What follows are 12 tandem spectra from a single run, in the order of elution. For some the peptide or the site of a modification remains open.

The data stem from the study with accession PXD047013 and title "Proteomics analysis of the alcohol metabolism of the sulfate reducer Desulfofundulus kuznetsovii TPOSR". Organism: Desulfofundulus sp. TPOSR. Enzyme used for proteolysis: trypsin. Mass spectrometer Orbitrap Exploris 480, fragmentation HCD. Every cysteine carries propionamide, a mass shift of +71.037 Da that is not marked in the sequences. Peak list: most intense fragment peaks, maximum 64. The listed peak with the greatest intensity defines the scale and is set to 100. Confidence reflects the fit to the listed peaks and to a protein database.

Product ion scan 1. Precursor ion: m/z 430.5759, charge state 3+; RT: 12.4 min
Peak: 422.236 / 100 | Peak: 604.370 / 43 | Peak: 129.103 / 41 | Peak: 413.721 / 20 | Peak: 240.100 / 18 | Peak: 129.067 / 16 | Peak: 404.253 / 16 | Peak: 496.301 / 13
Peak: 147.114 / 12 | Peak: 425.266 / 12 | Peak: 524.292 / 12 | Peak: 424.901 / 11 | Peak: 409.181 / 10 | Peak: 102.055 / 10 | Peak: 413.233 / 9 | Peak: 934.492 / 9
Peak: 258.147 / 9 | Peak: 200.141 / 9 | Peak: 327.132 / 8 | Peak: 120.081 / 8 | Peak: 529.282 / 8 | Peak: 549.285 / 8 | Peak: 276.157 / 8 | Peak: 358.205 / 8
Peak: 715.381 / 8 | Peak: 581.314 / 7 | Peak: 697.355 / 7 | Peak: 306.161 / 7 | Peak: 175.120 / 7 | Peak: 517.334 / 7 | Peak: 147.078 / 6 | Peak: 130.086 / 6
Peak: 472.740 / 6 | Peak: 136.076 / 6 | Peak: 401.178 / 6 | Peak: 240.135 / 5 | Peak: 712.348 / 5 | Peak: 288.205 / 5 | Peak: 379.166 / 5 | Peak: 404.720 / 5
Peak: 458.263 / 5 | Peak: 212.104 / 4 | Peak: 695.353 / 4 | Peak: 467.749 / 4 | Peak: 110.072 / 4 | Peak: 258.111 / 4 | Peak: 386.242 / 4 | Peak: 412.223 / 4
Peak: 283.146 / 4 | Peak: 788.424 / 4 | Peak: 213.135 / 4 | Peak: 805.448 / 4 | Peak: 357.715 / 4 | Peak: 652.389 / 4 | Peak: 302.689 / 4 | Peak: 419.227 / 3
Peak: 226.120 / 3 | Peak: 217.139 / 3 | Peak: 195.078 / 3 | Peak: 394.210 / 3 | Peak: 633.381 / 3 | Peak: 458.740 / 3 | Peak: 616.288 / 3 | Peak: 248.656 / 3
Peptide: KNIEH[+15.9949]GVAHIR [0.90]
Modifications: oxidation on H5 | Calculated monoisotopic mass: 1288.7000 Da | From protein: Small ribosomal subunit protein uS11 (rpsK, A0A1M6GA75) | Residues: 14-24 | Measured neutral mass: 1288.706 Da | Order taken from the database: none
Peak labels:
mz,ion
175.120,y1
288.205,y2
425.266,y3
213.135,y3^2
496.301,y4
248.656,y4^2
652.389,y6
805.448,y7
934.492,y8
467.749,y8^2
524.292,y9^2
581.314,y10^2
695.353,b6
788.424,y7-NH3
458.740,y8-H2O^2
226.120,b2-NH3
424.901,precursor-NH3^3
102.055,E immonium
110.072,H immonium

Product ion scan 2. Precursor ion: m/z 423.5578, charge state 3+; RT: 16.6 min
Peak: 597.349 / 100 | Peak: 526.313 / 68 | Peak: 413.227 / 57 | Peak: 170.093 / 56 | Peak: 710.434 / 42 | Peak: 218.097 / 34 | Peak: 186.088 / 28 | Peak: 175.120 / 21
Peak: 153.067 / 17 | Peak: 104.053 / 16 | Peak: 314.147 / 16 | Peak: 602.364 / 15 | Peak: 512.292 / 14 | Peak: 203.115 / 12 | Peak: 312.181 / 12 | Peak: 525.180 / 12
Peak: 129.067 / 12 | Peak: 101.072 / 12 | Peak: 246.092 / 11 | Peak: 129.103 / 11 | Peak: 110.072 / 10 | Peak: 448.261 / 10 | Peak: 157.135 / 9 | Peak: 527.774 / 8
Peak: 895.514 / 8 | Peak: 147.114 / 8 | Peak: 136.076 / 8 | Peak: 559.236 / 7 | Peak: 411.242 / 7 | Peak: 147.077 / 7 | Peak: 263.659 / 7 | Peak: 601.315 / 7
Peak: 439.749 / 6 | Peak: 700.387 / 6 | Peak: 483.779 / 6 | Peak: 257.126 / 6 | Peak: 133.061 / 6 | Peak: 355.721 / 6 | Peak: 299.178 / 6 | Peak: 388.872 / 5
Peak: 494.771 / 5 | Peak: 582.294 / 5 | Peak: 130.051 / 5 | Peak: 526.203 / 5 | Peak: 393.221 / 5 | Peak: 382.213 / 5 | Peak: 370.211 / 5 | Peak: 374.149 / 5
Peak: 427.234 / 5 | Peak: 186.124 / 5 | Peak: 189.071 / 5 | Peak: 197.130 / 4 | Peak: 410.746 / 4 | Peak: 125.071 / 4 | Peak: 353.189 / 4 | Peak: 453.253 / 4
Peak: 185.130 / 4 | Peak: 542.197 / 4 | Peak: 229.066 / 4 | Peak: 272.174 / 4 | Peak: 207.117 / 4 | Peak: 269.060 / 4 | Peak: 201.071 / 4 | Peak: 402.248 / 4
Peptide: NMGAGQIAITHR [0.99]
Modifications: none | Calculated monoisotopic mass: 1267.6455 Da | From protein: 3-oxoacyl-[acyl-carrier-protein] synthase 2 (SAMN02745219_01232, A0A1M6EKQ5) | Residues: 140-151 | Measured neutral mass: 1267.652 Da | Order taken from the database: N1-M2, G5-Q6
Peak labels:
mz,ion
175.120,y1
312.181,y2
413.227,y3
207.117,y3^2
526.313,y4
263.659,y4^2
597.349,y5
299.178,y5^2
710.434,y6
355.721,y6^2
895.514,y8
448.261,y8^2
483.779,y9^2
512.292,y10^2
246.092,b2
374.149,b4
559.236,b6
410.746,y7-H2O^2
439.749,y8-NH3^2
229.066,b2-NH3
218.097,a2
129.067,internal GA
157.135,internal IA-CO
185.130,internal IA
186.088,internal GQ
189.071,internal MG
257.126,internal AGQ
314.147,internal GAGQ
370.211,internal AGQI
101.072,Q immonium
104.053,M immonium
110.072,H immonium

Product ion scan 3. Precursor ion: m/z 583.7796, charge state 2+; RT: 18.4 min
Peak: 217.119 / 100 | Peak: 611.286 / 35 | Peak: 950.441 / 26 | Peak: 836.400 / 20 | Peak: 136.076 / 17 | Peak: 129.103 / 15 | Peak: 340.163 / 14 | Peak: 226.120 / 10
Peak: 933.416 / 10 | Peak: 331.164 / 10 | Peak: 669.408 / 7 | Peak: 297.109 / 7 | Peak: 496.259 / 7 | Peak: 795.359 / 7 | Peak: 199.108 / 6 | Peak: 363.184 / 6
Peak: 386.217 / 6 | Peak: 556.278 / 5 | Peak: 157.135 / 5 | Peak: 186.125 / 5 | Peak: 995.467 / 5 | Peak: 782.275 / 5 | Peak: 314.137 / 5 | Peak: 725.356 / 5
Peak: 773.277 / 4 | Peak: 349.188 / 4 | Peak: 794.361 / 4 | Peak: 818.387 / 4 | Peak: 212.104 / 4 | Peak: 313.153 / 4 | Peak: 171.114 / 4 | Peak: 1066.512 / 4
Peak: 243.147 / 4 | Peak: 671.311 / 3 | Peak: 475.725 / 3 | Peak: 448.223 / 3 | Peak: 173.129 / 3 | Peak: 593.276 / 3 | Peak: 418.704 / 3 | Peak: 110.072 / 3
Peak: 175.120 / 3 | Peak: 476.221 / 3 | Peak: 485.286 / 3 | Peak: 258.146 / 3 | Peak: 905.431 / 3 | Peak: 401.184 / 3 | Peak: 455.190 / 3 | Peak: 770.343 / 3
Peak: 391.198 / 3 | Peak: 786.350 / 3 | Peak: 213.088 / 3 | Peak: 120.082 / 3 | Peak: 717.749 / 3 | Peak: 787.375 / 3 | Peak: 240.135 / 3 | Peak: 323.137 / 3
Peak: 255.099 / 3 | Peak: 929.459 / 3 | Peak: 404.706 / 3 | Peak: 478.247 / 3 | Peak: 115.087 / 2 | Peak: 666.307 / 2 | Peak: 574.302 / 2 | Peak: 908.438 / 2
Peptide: FGKYDPQNPT [0.65]
Measured neutral mass: 1165.545 Da
Peak labels:
mz,ion
217.119,y2
331.164,y3
556.278,y5
671.311,y6
496.259,b4
611.286,b5
836.400,b7
418.704,b7^2
950.441,b8
475.725,b8^2
199.108,y2-H2O
313.153,y3-H2O
314.137,y3-NH3
478.247,b4-H2O
593.276,b5-H2O
818.387,b7-H2O
933.416,b8-NH3
186.125,internal GK
212.104,internal NP
213.088,internal DP
226.120,internal PQ
340.163,internal PQN
349.188,internal GKY
455.190,internal DPQN
120.082,F immonium
136.076,Y immonium

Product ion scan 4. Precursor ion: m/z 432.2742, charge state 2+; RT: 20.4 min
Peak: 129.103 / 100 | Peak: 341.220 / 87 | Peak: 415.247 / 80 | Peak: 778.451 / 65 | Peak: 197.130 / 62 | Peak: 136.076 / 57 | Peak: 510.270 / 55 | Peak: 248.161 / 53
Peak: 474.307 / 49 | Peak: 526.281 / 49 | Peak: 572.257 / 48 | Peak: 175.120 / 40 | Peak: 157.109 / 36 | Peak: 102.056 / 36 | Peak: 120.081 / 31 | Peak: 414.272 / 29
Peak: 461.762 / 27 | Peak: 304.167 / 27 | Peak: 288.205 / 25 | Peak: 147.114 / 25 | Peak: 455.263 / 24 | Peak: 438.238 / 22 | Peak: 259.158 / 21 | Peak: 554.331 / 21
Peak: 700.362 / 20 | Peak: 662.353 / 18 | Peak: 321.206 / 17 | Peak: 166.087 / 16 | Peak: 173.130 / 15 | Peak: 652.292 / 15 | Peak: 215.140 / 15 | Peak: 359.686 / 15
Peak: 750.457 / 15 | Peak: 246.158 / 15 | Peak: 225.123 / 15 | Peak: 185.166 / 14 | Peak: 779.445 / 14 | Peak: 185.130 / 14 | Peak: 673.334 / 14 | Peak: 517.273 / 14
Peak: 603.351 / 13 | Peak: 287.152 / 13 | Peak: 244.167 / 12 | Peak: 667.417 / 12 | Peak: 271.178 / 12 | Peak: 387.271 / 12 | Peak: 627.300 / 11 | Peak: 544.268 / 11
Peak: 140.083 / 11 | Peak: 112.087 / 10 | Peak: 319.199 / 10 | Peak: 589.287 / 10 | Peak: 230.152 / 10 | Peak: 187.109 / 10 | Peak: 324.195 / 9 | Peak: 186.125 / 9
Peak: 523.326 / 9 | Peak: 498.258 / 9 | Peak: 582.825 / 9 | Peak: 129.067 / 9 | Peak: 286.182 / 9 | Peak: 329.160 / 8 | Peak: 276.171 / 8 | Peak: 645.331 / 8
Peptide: IT[-18.0106]LVNPPK [0.90]
Modifications: dehydration on T2 | Calculated monoisotopic mass: 862.5276 Da | From protein: sulfate adenylyltransferase (SAMN02745219_03055, A0A1M6L4S9) | Residues: 155-162 | Measured neutral mass: 862.534 Da | Order taken from the database: none
Peak labels:
mz,ion
147.114,y1
244.167,y2
341.220,y3
455.263,y4
554.331,y5
667.417,y6
750.457,y7
197.130,b2
523.326,b5
129.103,y1-H2O
324.195,y3-NH3
438.238,y4-NH3
603.351,b6-NH3

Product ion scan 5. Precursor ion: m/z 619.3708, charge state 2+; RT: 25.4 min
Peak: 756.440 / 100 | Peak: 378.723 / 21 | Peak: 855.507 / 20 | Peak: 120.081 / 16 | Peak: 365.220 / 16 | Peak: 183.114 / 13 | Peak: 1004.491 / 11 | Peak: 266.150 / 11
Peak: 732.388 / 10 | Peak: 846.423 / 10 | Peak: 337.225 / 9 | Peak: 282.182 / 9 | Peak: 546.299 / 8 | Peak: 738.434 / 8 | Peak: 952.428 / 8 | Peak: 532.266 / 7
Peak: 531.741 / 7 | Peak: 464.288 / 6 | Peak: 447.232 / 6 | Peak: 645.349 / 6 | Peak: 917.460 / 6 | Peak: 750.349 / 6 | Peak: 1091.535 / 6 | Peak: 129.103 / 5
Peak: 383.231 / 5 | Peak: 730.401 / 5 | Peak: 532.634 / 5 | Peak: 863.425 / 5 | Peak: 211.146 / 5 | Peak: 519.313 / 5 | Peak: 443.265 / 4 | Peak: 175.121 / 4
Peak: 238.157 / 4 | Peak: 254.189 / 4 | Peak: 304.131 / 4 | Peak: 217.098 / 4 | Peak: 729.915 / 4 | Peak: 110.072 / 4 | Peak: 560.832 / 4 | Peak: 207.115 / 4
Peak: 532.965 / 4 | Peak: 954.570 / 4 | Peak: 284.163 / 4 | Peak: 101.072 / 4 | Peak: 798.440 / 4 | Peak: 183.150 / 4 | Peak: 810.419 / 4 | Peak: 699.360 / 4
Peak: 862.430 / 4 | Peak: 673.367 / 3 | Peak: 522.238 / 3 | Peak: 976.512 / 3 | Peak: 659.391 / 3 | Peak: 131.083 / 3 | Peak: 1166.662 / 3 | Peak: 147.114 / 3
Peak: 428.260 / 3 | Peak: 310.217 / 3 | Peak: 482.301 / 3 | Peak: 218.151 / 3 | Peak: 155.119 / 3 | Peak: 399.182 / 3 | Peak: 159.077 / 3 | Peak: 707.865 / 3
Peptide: VTT[-18.0106]VVPIVGAGSR [0.45]; or VT[-18.0106]TVVPIVGAGSR [0.40]
Measured neutral mass: 1236.727 Da
Peak labels, assuming the first:
mz,ion
175.121,y1
447.232,y5
546.299,y6
659.391,y7
756.440,y8
378.723,y8^2
855.507,y9
428.260,y9^2
954.570,y10
519.313,y11^2
284.163,b3
383.231,b4
482.301,b5
738.434,y8-H2O
560.832,y12-H2O^2
183.114,b2-H2O
266.150,b3-H2O
365.220,b4-H2O
464.288,b5-H2O
183.150,internal PI-CO
211.146,internal PI
282.182,internal T[-18.0106]VV
310.217,internal VPI

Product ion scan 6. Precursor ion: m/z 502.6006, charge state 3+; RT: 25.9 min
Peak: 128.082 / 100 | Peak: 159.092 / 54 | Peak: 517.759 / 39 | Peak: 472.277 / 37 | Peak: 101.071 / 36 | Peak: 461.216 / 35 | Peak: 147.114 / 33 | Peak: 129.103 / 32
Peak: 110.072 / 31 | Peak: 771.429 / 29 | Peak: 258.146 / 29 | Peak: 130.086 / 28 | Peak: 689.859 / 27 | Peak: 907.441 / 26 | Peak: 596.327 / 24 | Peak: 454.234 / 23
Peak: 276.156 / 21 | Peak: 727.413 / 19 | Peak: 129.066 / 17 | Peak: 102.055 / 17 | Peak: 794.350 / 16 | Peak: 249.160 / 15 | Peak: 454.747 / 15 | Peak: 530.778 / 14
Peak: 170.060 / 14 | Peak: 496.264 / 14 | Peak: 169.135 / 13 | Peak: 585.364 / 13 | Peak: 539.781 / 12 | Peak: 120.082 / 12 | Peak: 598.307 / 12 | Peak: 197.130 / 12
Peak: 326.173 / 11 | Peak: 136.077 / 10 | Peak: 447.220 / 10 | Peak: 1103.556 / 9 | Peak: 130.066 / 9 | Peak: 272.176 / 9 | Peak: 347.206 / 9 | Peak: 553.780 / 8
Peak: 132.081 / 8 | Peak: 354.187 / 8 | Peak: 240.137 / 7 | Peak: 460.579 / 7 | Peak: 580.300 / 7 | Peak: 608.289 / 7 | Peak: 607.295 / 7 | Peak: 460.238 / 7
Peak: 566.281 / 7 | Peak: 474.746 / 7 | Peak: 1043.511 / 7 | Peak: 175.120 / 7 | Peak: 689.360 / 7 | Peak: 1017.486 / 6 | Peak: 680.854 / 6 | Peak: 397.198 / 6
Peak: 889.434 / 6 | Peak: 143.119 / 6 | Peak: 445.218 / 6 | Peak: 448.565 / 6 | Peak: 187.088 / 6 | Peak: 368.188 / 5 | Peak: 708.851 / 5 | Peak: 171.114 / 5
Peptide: GAWLST[-18.0106]HGELPVEK [0.80]; or GAWLS[-18.0106]THGELPVEK [0.10]
From protein: sulfate adenylyltransferase (SAMN02745219_03055, A0A1M6L4S9) | Residues: 208-221 | Measured neutral mass: 1504.780 Da
Peak labels, assuming the first:
mz,ion
147.114,y1
276.156,y2
472.277,y4
585.364,y5
771.429,y7
454.747,y8^2
496.264,y9^2
539.781,y10^2
596.327,y11^2
689.360,y12^2
129.066,b2
598.307,b6
368.188,b7^2
461.216,b9^2
517.759,b10^2
566.281,b11^2
129.103,y1-H2O
130.086,y1-NH3
258.146,y2-H2O
130.066,y2-NH3^2
530.778,y10-H2O^2
680.854,y12-NH3^2
101.071,a2
169.135,internal PV-CO
197.130,internal PV
326.173,internal PVE
102.055,E immonium
110.072,H immonium
159.092,W immonium

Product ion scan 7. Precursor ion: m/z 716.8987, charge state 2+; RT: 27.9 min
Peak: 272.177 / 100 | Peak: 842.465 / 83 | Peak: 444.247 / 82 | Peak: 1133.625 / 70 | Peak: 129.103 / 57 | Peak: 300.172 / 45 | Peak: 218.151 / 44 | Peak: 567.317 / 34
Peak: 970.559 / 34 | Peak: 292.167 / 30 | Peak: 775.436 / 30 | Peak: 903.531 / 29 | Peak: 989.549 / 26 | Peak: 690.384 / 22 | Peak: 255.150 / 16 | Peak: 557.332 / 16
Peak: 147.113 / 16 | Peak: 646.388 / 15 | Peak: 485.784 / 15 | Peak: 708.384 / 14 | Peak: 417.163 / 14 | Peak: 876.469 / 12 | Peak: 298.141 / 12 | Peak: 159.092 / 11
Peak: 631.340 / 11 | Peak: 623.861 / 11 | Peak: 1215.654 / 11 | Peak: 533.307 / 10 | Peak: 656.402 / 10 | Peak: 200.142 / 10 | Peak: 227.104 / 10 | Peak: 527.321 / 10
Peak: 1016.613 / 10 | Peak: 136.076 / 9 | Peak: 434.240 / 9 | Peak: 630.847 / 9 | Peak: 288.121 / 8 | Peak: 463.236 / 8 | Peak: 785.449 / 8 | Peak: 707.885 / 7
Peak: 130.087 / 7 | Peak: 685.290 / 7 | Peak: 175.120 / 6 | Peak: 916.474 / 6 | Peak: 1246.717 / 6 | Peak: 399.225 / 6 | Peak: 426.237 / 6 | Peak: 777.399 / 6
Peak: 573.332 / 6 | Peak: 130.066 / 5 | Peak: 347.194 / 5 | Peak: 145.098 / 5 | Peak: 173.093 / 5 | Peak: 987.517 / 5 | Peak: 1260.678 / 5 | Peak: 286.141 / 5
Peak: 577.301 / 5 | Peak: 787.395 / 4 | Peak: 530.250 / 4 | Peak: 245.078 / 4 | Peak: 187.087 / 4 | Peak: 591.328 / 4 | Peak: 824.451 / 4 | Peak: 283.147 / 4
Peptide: WIYKGEVLPEAK [0.99]
Modifications: none | Calculated monoisotopic mass: 1431.7762 Da | From protein: Small ribosomal subunit protein uS3 (rpsC, A0A1M6G884) | Residues: 201-212 | Measured neutral mass: 1431.783 Da | Order taken from the database: none
Peak labels:
mz,ion
147.113,y1
218.151,y2
347.194,y3
444.247,y4
557.332,y5
656.402,y6
785.449,y7
842.465,y8
970.559,y9
485.784,y9^2
1133.625,y10
567.317,y10^2
1246.717,y11
623.861,y11^2
300.172,b2
463.236,b3
591.328,b4
777.399,b6
876.469,b7
989.549,b8
1215.654,b10
129.103,y1-H2O
130.087,y1-NH3
200.142,y2-H2O
426.237,y4-H2O
824.451,y8-H2O
272.177,a2
708.384,precursor-NH3^2
227.104,internal PE
286.141,internal GEV
292.167,internal YK
298.141,internal PEA
399.225,internal GEVL
136.076,Y immonium
159.092,W immonium

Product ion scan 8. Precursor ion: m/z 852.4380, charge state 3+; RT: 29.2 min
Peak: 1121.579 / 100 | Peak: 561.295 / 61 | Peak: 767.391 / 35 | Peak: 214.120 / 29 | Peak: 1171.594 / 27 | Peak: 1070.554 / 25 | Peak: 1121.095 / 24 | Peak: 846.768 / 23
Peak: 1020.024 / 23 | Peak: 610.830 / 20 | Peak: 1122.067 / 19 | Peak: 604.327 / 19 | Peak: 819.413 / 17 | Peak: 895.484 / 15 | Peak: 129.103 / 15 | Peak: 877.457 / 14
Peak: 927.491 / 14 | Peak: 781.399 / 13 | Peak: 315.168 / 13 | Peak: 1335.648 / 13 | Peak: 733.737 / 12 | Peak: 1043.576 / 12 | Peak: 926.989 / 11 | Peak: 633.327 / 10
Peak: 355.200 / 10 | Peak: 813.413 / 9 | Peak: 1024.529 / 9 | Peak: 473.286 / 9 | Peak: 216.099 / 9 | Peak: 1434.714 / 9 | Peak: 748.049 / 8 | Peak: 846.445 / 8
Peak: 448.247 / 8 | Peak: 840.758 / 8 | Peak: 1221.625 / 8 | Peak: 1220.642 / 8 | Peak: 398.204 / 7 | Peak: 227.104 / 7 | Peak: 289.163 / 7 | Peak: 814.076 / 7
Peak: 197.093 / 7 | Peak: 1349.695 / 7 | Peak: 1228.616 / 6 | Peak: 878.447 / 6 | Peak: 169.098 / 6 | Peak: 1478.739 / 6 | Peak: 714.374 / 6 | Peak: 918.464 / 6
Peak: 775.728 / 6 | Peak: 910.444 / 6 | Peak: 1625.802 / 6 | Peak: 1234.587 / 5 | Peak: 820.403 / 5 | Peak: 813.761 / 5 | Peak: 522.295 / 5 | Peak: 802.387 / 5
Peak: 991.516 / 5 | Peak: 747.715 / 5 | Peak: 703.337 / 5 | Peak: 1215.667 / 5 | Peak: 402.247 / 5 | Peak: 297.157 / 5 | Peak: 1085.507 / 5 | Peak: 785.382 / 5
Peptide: unknown
Measured neutral mass: 2554.292 Da

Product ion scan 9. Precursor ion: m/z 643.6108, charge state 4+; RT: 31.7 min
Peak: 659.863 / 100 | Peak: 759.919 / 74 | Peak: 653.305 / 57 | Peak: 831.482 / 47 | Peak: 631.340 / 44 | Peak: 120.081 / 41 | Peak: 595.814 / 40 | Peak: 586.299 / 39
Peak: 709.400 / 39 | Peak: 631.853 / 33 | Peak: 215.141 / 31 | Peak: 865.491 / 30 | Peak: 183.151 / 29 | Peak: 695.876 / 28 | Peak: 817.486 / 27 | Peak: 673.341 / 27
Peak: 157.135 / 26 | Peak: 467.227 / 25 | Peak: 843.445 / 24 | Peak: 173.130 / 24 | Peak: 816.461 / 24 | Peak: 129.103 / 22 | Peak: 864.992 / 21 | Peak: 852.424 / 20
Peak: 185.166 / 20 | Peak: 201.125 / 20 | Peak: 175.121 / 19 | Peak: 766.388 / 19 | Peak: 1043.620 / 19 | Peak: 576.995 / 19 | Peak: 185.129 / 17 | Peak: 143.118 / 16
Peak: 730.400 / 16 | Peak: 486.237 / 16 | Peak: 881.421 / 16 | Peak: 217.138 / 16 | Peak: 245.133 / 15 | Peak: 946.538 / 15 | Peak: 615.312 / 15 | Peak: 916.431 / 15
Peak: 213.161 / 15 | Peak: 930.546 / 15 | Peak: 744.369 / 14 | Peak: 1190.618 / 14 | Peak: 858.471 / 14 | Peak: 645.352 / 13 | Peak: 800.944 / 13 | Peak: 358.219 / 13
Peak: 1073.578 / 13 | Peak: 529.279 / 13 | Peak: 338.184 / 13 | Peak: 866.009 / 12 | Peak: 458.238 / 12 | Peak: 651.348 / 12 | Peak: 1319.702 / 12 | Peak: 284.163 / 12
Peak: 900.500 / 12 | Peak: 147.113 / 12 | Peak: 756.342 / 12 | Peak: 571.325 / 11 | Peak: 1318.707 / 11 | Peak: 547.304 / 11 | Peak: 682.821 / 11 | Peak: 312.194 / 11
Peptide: ITAIDIDVPITVGPAFEGESIRKK via the M+2 peak [0.90]
Modifications: none | Calculated monoisotopic mass: 2568.4163 Da | From protein: CO-methylating acetyl-CoA synthase (cdhC, A0A6N7IV95) | Residues: 311-334 | Measured neutral mass: 2570.414 Da (M+2 peak) | Order taken from the database: I1-T2, A3-V8, P14-A15, G18-K23
Peak labels:
mz,ion
147.113,y1
817.486,y7
946.538,y8
547.304,y9^2
631.340,y11^2
1318.707,y12
659.863,y12^2
709.400,y13^2
759.919,y14^2
816.461,y15^2
864.992,y16^2
576.995,y16^3
215.141,b2
129.103,y1-H2O
651.348,y12-NH3^2
312.194,internal PIT
120.081,F immonium
865.491,y16^2 isotope
1319.702,y12 isotope

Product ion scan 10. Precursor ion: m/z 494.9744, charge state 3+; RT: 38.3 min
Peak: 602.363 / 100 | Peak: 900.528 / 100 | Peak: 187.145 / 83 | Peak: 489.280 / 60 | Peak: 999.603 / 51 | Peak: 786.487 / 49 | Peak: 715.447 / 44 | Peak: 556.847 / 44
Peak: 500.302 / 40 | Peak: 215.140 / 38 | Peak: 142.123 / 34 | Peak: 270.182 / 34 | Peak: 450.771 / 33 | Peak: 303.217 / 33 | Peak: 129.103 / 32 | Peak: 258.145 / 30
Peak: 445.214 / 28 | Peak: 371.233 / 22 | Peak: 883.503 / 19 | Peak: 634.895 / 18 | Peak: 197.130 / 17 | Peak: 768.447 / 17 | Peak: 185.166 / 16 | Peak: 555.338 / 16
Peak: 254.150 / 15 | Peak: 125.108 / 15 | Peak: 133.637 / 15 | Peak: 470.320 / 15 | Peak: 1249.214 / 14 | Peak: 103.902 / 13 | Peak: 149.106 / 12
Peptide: LTGVLVNAIIGEKR [0.99]
Modifications: none | Calculated monoisotopic mass: 1481.8930 Da | From protein: sulfate adenylyltransferase (SAMN02745219_03055, A0A1M6L4S9) | Residues: 223-236 | Measured neutral mass: 1481.901 Da | Order taken from the database: L1-T2, G3-V4, G11-E12, K13-R14
Peak labels:
mz,ion
303.217,y2
489.280,y4
602.363,y5
715.447,y6
786.487,y7
900.528,y8
450.771,y8^2
999.603,y9
500.302,y9^2
556.847,y10^2
634.895,y12^2
215.140,b2
371.233,b4
883.503,y8-NH3
197.130,b2-H2O
254.150,b3-H2O
187.145,a2
258.145,internal EK
270.182,internal GVL

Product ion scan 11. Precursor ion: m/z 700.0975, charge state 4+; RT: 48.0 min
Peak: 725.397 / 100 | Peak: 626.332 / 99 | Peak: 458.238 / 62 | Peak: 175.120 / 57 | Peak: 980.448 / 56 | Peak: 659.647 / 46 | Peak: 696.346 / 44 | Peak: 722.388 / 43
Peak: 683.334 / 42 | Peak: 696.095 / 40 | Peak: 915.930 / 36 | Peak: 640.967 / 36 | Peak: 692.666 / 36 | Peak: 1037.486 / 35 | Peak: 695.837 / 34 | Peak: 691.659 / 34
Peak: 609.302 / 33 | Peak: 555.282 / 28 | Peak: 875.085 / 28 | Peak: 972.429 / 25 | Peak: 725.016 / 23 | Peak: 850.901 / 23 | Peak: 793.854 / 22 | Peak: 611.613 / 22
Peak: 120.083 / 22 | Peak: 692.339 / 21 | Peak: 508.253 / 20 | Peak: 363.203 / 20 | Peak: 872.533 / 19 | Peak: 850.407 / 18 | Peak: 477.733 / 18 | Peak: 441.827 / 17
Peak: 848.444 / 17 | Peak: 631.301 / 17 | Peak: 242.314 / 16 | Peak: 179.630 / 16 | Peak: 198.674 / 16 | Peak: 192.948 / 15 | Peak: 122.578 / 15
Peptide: RSVDPAVLEMIDVAQEQGVITAFDR + a calcium ion in place of two protons (+37.947 Da) (site open) [0.90]
From protein: Carbon monoxide dehydrogenase (SAMN02745219_00981, A0A1M6DNC7) | Residues: 28-52 | Measured neutral mass: 2796.361 Da
Peak labels:
mz,ion
175.120,y1
508.253,y4
609.302,y5
722.388,y6
793.854,y14^2
850.407,y15^2
915.930,y16^2
980.448,y17^2
458.238,b4
626.332,b6
725.397,b7
363.203,b7^2
695.837,precursor-NH3^4
120.083,F immonium
850.901,y15^2 isotope

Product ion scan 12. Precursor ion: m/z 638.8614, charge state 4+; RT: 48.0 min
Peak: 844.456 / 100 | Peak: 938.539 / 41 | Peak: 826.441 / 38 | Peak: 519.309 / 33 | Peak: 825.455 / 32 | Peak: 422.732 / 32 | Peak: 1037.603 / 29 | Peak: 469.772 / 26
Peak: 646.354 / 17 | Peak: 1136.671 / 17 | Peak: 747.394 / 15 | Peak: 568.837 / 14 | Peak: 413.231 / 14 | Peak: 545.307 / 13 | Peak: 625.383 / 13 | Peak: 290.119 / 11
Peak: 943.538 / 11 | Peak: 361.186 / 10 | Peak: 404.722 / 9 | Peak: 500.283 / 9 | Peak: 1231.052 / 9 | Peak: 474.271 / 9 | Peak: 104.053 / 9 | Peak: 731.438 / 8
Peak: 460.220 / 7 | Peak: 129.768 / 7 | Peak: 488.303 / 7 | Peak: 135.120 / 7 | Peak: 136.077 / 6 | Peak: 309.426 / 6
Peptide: not identified
Measured neutral mass: 2551.416 Da